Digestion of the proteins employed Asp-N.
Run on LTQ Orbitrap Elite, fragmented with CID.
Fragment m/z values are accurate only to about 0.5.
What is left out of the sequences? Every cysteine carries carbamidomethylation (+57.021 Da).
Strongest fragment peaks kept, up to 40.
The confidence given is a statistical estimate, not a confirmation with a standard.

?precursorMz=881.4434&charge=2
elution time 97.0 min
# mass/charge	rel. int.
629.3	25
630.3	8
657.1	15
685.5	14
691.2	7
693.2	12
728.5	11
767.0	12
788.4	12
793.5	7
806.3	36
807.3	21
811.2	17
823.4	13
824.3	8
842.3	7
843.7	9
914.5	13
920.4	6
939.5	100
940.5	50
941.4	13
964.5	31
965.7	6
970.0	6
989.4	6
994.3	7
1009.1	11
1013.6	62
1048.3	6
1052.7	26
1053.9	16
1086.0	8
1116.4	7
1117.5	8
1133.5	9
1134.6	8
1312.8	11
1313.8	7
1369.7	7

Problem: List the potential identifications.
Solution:
1) DNYGPYLPNVGPKISGA: 0.99

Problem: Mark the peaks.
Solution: y7 (629.3); y7 isotope (630.3); y13++ (657.1); y14++ (685.5); b6-NH3 (693.2); y8 (728.5); y15++ (767.0); b7-NH3 (806.3); b7-NH3 isotope (807.3); b7 (823.4); b7 isotope (824.3); y9 (842.3); b8 (920.4); y10 (939.5); y10 isotope (940.5); y11 (1052.7); b10-NH3 (1116.4); b10 (1133.5); b10 isotope (1134.6); y13 (1312.8); y13 isotope (1313.8); y14 (1369.7)

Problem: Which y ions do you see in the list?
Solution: y7, y8, y9, y10, y11, y13, y14 and y15.